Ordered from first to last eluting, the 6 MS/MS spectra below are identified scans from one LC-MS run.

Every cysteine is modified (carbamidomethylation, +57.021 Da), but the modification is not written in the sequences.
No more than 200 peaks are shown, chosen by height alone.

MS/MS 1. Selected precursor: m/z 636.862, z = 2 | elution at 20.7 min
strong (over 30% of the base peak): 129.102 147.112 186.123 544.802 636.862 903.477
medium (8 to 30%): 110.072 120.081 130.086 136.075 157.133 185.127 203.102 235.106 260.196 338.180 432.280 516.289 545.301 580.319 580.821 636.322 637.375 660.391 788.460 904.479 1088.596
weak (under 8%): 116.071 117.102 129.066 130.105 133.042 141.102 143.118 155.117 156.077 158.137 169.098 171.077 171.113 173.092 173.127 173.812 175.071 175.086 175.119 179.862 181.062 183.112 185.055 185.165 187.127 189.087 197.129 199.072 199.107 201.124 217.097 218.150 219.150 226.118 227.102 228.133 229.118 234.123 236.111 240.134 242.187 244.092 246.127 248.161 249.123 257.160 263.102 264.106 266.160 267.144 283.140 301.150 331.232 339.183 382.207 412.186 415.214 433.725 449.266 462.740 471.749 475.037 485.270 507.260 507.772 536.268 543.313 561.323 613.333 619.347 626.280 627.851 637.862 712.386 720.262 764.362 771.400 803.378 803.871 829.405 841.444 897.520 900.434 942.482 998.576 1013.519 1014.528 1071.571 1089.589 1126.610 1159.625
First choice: LAGKDQVETALK, probability 99%
Explained peaks: 147.112 -> y1 | 260.196 -> y2 | 331.232 -> y3 | 432.280 -> y4 | 561.323 -> y5 | 660.391 -> y6 | 788.460 -> y7 | 903.477 -> y8 | 516.289 -> y9^2 | 1088.596 -> y10 | 544.802 -> y10^2 | 1159.625 -> y11 | 580.319 -> y11^2 | 185.127 -> b2 | 485.270 -> b5 | 613.333 -> b6 | 712.386 -> b7 | 841.444 -> b8 | 942.482 -> b9 | 471.749 -> b9^2 | 1013.519 -> b10 | 507.260 -> b10^2 | 1126.610 -> b11 | 129.102 -> y1-18 | 130.086 -> y1-17 | 242.187 -> y2-18 | 543.313 -> y5-18 | 507.772 -> y9-17^2 | 1071.571 -> y10-17 | 462.740 -> b9-18^2 | 157.133 -> a2 | 627.851 -> parent-18^2 | 636.862 -> parent^2 | 129.066 -> int(AG) | 173.092 -> int(TA) | 186.123 -> int(GK) | 201.124 -> int(VE-28) | 228.133 -> int(QV) | 229.118 -> int(VE) | 244.092 -> int(DQ) | 257.160 -> int(AGK) | 301.150 -> int(GKD) | 130.105 -> y1-18 iso1 | 158.137 -> a2 iso1 | 187.127 -> int(GK) iso1 | 545.301 -> y10^2 iso1 | 580.821 -> y11^2 iso1 | 904.479 -> y8 iso1 | 1014.528 -> b10 iso1

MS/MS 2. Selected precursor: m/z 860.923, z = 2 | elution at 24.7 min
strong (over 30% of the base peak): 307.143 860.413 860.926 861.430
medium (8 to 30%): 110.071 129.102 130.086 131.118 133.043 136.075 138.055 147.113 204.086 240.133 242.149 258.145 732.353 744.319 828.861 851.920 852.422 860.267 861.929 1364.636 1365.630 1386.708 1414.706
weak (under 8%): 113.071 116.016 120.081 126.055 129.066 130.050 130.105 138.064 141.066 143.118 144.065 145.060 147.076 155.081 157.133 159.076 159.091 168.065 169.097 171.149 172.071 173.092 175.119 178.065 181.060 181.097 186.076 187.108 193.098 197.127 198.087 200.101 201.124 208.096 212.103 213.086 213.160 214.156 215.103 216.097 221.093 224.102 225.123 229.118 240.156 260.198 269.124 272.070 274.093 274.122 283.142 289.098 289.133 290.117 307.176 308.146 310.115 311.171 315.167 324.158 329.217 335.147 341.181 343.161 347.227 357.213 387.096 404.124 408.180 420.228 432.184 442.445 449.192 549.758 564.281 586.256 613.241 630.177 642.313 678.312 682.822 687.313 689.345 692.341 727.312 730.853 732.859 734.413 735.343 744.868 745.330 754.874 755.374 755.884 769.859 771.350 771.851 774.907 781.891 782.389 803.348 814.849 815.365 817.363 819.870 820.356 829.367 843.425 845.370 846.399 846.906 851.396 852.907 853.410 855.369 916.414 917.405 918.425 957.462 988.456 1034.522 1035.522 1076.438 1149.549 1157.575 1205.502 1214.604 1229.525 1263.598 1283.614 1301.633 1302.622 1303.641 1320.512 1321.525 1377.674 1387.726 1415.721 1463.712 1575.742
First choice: GTVVTNDRWGAGSICK, probability 99%
Explained peaks: 147.113 -> y1 | 307.143 -> y2 | 420.228 -> y3 | 564.281 -> y5 | 692.341 -> y7 | 1034.522 -> y9 | 1149.549 -> y10 | 1263.598 -> y11 | 1364.636 -> y12 | 682.822 -> y12^2 | 1463.712 -> y13 | 732.353 -> y13^2 | 781.891 -> y14^2 | 159.076 -> b2 | 258.145 -> b3 | 357.213 -> b4 | 843.425 -> b8 | 1157.575 -> b11 | 1214.604 -> b12 | 1301.633 -> b13 | 1414.706 -> b14 | 129.102 -> y1-18 | 130.086 -> y1-17 | 289.133 -> y2-18 | 290.117 -> y2-17 | 141.066 -> b2-18 | 240.133 -> b3-18 | 1283.614 -> b13-18 | 642.313 -> b13-18^2 | 329.217 -> a4 | 1386.708 -> a14 | 851.920 -> parent-18^2 | 860.926 -> parent^2 | 129.066 -> int(GA) | 145.060 -> int(GS) | 198.087 -> int(TN-18) | 201.124 -> int(TV) | 216.097 -> int(TN) | 274.122 -> int(IC) | 315.167 -> int(VTN) | 133.043 -> immonium C(cam) | 159.091 -> immonium W | 130.105 -> y1-18 iso1 | 308.146 -> y2 iso1 | 732.859 -> y13^2 iso1 | 782.389 -> y14^2 iso1 | 852.422 -> parent-18^2 iso1 | 861.430 -> parent^2 iso1 | 861.929 -> parent^2 iso2 | 1035.522 -> y9 iso1 | 1365.630 -> y12 iso1 | 1415.721 -> b14 iso1

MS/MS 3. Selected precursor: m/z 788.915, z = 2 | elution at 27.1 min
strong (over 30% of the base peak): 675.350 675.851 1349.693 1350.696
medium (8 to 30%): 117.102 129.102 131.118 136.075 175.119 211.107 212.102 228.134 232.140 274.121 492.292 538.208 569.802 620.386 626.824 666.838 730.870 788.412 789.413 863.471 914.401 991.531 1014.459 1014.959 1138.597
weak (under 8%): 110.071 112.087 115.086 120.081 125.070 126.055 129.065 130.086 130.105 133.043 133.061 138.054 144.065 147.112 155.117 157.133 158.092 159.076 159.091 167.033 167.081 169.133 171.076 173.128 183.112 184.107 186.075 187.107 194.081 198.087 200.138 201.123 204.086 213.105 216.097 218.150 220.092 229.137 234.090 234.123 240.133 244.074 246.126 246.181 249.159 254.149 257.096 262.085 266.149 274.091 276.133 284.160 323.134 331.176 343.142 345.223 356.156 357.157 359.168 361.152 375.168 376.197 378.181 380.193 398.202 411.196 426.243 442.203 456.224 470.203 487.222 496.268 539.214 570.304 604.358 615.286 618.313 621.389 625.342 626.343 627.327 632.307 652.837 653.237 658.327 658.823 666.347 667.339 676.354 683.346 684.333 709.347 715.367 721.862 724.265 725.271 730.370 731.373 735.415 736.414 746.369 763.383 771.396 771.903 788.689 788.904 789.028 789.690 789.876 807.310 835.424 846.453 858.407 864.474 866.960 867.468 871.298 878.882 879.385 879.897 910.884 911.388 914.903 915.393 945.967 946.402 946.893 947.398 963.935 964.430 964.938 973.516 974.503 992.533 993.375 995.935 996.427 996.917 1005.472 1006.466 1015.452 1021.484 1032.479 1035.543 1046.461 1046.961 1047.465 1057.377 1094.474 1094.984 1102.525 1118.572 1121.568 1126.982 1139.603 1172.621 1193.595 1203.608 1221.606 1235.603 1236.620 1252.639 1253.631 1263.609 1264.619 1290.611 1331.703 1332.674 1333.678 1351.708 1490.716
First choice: VQPNFQQDKFLGR, probability 99%
Explained peaks: 175.119 -> y1 | 232.140 -> y2 | 345.223 -> y3 | 492.292 -> y4 | 620.386 -> y5 | 735.415 -> y6 | 863.471 -> y7 | 991.531 -> y8 | 496.268 -> y8^2 | 1138.597 -> y9 | 569.802 -> y9^2 | 1252.639 -> y10 | 626.824 -> y10^2 | 1349.693 -> y11 | 675.350 -> y11^2 | 228.134 -> b2 | 158.092 -> y1-17 | 973.516 -> y8-18 | 974.503 -> y8-17 | 1121.568 -> y9-17 | 1235.603 -> y10-17 | 618.313 -> y10-17^2 | 1332.674 -> y11-17 | 666.347 -> y11-18^2 | 666.838 -> y11-17^2 | 730.370 -> y12-18^2 | 730.870 -> y12-17^2 | 211.107 -> b2-17 | 200.138 -> a2 | 184.107 -> int(PN-28) | 212.102 -> int(PN) | 276.133 -> int(FQ) | 359.168 -> int(PNF) | 615.286 -> int(PNFQQ) | 112.087 -> immonium R-17 | 120.081 -> immonium F | 213.105 -> int(PN) iso1 | 229.137 -> b2 iso1 | 570.304 -> y9^2 iso1 | 621.389 -> y5 iso1 | 627.327 -> y10^2 iso1 | 667.339 -> y11-17^2 iso1 | 675.851 -> y11^2 iso1 | 676.354 -> y11^2 iso2 | 731.373 -> y12-17^2 iso1 | 736.414 -> y6 iso1 | 864.474 -> y7 iso1 | 992.533 -> y8 iso1 | 1139.603 -> y9 iso1 | 1333.678 -> y11-17 iso1 | 1350.696 -> y11 iso1 | 1351.708 -> y11 iso2

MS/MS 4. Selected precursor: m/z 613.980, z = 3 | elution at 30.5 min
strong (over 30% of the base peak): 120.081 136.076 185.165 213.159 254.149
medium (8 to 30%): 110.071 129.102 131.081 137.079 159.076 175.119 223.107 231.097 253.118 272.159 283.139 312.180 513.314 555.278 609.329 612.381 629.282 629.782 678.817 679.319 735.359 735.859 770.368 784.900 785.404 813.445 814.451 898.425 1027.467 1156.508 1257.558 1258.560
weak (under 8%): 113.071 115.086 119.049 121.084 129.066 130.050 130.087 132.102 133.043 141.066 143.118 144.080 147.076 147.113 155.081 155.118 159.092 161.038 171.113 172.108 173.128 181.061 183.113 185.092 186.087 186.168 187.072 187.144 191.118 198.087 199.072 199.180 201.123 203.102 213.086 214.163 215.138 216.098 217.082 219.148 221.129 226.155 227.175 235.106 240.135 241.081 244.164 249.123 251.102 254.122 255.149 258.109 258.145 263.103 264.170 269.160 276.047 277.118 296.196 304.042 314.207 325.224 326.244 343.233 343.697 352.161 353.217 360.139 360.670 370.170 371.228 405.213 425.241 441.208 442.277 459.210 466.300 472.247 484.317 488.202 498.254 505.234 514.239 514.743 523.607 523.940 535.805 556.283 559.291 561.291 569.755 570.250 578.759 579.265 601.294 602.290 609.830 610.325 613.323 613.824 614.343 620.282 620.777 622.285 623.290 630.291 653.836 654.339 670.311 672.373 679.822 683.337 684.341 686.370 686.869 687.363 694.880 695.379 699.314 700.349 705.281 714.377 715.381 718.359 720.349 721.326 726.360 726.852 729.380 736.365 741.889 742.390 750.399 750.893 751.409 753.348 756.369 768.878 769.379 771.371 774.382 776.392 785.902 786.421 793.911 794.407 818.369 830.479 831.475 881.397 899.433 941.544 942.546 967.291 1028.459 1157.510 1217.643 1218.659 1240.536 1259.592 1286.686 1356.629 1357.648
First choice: GTLVLVTEEQSQGWHR, probability 90%
Explained peaks: 175.119 -> y1 | 312.180 -> y2 | 498.254 -> y3 | 555.278 -> y4 | 683.337 -> y5 | 770.368 -> y6 | 898.425 -> y7 | 1027.467 -> y8 | 514.239 -> y8^2 | 1156.508 -> y9 | 578.759 -> y9^2 | 1257.558 -> y10 | 629.282 -> y10^2 | 1356.629 -> y11 | 678.817 -> y11^2 | 735.359 -> y12^2 | 784.900 -> y13^2 | 561.291 -> y14^3 | 159.076 -> b2 | 272.159 -> b3 | 371.228 -> b4 | 484.317 -> b5 | 753.348 -> y6-17 | 881.397 -> y7-17 | 441.208 -> y7-17^2 | 505.234 -> y8-18^2 | 569.755 -> y9-18^2 | 570.250 -> y9-17^2 | 1240.536 -> y10-17 | 620.282 -> y10-18^2 | 726.360 -> y12-18^2 | 726.852 -> y12-17^2 | 141.066 -> b2-18 | 254.149 -> b3-18 | 353.217 -> b4-18 | 466.300 -> b5-18 | 131.081 -> a2 | 244.164 -> a3 | 343.233 -> a4 | 296.196 -> int(TLV-18) | 314.207 -> int(TLV) | 326.244 -> int(LVL) | 360.139 -> int(TEE) | 459.210 -> int(VTEE) | 110.071 -> immonium H | 159.092 -> immonium W | 514.743 -> y8^2 iso1 | 556.283 -> y4 iso1 | 579.265 -> y9^2 iso1 | 629.782 -> y10^2 iso1 | 679.319 -> y11^2 iso1 | 679.822 -> y11^2 iso2 | 684.341 -> y5 iso1 | 735.859 -> y12^2 iso1 | 736.365 -> y12^2 iso2 | 771.371 -> y6 iso1 | 785.404 -> y13^2 iso1 | 785.902 -> y13^2 iso2 | 899.433 -> y7 iso1 | 1157.510 -> y9 iso1 | 1258.560 -> y10 iso1

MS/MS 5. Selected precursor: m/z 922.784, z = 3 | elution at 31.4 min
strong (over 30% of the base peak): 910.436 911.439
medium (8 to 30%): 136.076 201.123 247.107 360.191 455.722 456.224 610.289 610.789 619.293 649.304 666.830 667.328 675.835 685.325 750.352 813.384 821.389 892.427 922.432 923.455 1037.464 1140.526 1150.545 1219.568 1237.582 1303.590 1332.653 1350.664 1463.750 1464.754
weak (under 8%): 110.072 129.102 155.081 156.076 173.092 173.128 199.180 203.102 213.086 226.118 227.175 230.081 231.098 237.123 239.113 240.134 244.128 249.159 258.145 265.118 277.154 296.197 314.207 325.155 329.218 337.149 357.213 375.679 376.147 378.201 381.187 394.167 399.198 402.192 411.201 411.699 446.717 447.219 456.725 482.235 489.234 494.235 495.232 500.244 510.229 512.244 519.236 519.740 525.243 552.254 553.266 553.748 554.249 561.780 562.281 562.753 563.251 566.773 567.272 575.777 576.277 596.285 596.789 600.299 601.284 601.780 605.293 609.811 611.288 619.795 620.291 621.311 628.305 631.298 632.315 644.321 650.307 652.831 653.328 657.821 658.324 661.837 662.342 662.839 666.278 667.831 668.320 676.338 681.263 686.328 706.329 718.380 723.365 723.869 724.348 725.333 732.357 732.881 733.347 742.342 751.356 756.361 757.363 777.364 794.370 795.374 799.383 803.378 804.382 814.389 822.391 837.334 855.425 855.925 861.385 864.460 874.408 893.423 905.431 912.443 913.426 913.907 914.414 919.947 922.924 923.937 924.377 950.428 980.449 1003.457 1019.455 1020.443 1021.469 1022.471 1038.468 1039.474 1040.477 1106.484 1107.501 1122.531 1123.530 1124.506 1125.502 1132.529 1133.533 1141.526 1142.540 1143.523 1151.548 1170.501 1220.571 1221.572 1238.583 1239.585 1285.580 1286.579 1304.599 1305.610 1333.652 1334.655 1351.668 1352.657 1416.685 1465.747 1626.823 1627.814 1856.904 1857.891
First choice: LSGVQDGHQDISLLYTEPGAGQTHTAA, probability 99%
Explained peaks: 399.198 -> y4 | 500.244 -> y5 | 628.305 -> y6 | 685.325 -> y7 | 756.361 -> y8 | 813.384 -> y9 | 910.436 -> y10 | 455.722 -> y10^2 | 1039.474 -> y11 | 1140.526 -> y12 | 1303.590 -> y13 | 1416.685 -> y14 | 201.123 -> b2 | 258.145 -> b3 | 357.213 -> b4 | 600.299 -> b6 | 1037.464 -> b10 | 519.236 -> b10^2 | 1150.545 -> b11 | 575.777 -> b11^2 | 1237.582 -> b12 | 619.293 -> b12^2 | 1350.664 -> b13 | 675.835 -> b13^2 | 1463.750 -> b14 | 1626.823 -> b15 | 1856.904 -> b17 | 244.128 -> y3-18 | 381.187 -> y4-18 | 482.235 -> y5-18 | 610.289 -> y6-18 | 892.427 -> y10-18 | 446.717 -> y10-18^2 | 1021.469 -> y11-18 | 1285.580 -> y13-18 | 240.134 -> b3-18 | 1019.455 -> b10-18 | 1020.443 -> b10-17 | 510.229 -> b10-18^2 | 1132.529 -> b11-18 | 566.773 -> b11-18^2 | 1219.568 -> b12-18 | 1332.653 -> b13-18 | 666.830 -> b13-18^2 | 855.425 -> b16-18^2 | 919.947 -> b17-18^2 | 173.128 -> a2 | 329.218 -> a4 | 155.081 -> int(PG) | 173.092 -> int(TA) | 199.180 -> int(LL-28) | 203.102 -> int(TE-28) | 213.086 -> int(TE-18) | 226.118 -> int(PGA) | 227.175 -> int(LL) | 231.098 -> int(TE) | 237.123 -> int(YT-28) | 239.113 -> int(TH) | 247.107 -> int(YT-18) | 249.159 -> int(LY-28) | 265.118 -> int(YT) | 277.154 -> int(LY) | 296.197 -> int(ISL-18) | 314.207 -> int(ISL) | 360.191 -> int(LYT-18) | 378.201 -> int(LYT) | 411.201 -> int(THTA) | 494.235 -> int(HQDI) | 512.244 -> int(PGAGQT) | 110.072 -> immonium H | 136.076 -> immonium Y | 447.219 -> y10-18^2 iso1 | 456.224 -> y10^2 iso1 | 456.725 -> y10^2 iso2 | 519.740 -> b10^2 iso1 | 567.272 -> b11-18^2 iso1 | 576.277 -> b11^2 iso1 | 611.288 -> y6-18 iso1 | 619.795 -> b12^2 iso1 | 620.291 -> b12^2 iso2 | 667.328 -> b13-18^2 iso1 | 667.831 -> b13-18^2 iso2 | 676.338 -> b13^2 iso1 | 686.328 -> y7 iso1 | 757.363 -> y8 iso1 | 814.389 -> y9 iso1 | 855.925 -> b16-18^2 iso1 | 893.423 -> y10-18 iso1 | 911.439 -> y10 iso1 | 912.443 -> y10 iso2 | 1022.471 -> y11-18 iso1 | 1038.468 -> b10 iso1 | 1040.477 -> y11 iso1 | 1133.533 -> b11-18 iso1 | 1141.526 -> y12 iso1 | 1142.540 -> y12 iso2 | 1151.548 -> b11 iso1 | 1220.571 -> b12-18 iso1 | 1221.572 -> b12-18 iso2 | 1238.583 -> b12 iso1 | 1239.585 -> b12 iso2 | 1286.579 -> y13-18 iso1 | 1304.599 -> y13 iso1 | 1305.610 -> y13 iso2 | 1333.652 -> b13-18 iso1 | 1334.655 -> b13-18 iso2 | 1351.668 -> b13 iso1 | 1464.754 -> b14 iso1 | 1465.747 -> b14 iso2 | 1627.814 -> b15 iso1

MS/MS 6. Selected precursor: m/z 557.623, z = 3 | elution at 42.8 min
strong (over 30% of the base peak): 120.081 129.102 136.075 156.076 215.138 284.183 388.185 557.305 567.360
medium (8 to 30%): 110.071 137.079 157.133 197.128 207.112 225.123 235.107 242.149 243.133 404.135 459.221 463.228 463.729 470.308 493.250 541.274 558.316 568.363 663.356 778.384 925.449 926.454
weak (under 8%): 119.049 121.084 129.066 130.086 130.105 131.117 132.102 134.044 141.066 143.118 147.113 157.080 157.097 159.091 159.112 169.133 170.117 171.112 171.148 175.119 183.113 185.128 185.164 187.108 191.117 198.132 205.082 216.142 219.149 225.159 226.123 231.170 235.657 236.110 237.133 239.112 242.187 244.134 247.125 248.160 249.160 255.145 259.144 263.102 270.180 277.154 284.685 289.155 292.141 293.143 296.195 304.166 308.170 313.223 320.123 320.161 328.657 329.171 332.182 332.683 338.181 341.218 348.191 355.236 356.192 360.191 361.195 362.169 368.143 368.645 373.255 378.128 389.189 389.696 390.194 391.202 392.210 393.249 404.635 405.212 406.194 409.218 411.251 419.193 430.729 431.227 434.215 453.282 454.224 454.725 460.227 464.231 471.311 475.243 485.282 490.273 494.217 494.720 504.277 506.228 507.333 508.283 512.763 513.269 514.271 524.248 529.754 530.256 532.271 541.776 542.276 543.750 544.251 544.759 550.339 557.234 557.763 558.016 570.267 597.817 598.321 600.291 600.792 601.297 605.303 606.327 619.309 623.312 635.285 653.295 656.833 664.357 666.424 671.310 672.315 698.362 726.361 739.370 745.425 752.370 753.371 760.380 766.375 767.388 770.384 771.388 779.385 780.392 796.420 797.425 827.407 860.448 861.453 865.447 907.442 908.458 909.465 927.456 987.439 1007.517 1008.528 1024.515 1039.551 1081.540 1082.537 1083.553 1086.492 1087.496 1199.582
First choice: ELYALGVFDGLHTVH, probability 99%
Explained peaks: 156.076 -> y1 | 255.145 -> y2 | 356.192 -> y3 | 493.250 -> y4 | 663.356 -> y6 | 332.182 -> y6^2 | 778.384 -> y7 | 389.696 -> y7^2 | 925.449 -> y8 | 463.228 -> y8^2 | 1024.515 -> y9 | 512.763 -> y9^2 | 1081.540 -> y10 | 541.274 -> y10^2 | 597.817 -> y11^2 | 243.133 -> b2 | 406.194 -> b3 | 237.133 -> y2-18 | 338.181 -> y3-18 | 475.243 -> y4-18 | 907.442 -> y8-18 | 454.224 -> y8-18^2 | 532.271 -> y10-18^2 | 225.123 -> b2-18 | 388.185 -> b3-18 | 459.221 -> b4-18 | 215.138 -> a2 | 129.102 -> int(GV-28) | 143.118 -> int(LG-28) | 157.097 -> int(GV) | 157.133 -> int(AL-28) | 171.112 -> int(LG) | 185.128 -> int(AL) | 207.112 -> int(YA-28) | 235.107 -> int(YA) | 239.112 -> int(HT) | 242.149 -> int(ALG) | 249.160 -> int(LY-28) | 263.102 -> int(FD) | 270.180 -> int(LGV) | 277.154 -> int(LY) | 304.166 -> int(GVF) | 308.170 -> int(GLH) | 320.123 -> int(FDG) | 341.218 -> int(ALGV) | 348.191 -> int(LYA) | 362.169 -> int(VFD) | 405.212 -> int(YALG) | 409.218 -> int(GLHT) | 419.193 -> int(GVFD) | 110.071 -> immonium H | 120.081 -> immonium F | 136.075 -> immonium Y | 121.084 -> immonium F iso1 | 130.105 -> int(GV-28) iso1 | 137.079 -> immonium Y iso1 | 157.080 -> y1 iso1 | 216.142 -> a2 iso1 | 236.110 -> int(YA) iso1 | 244.134 -> b2 iso1 | 332.683 -> y6^2 iso1 | 389.189 -> b3-18 iso1 | 390.194 -> y7^2 iso1 | 454.725 -> y8-18^2 iso1 | 460.227 -> b4-18 iso1 | 463.729 -> y8^2 iso1 | 464.231 -> y8^2 iso2 | 513.269 -> y9^2 iso1 | 541.776 -> y10^2 iso1 | 542.276 -> y10^2 iso2 | 598.321 -> y11^2 iso1 | 664.357 -> y6 iso1 | 779.385 -> y7 iso1 | 780.392 -> y7 iso2 | 926.454 -> y8 iso1 | 927.456 -> y8 iso2 | 1082.537 -> y10 iso1

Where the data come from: Taxon: Homo sapiens. Recorded for this sample: material: urine; clinical group: healthy; extract: protein fraction (ultrafiltration retentate, digested); fraction: fraction 6; method: LC-MS/MS, Q Exactive. Fragmentation method: HCD.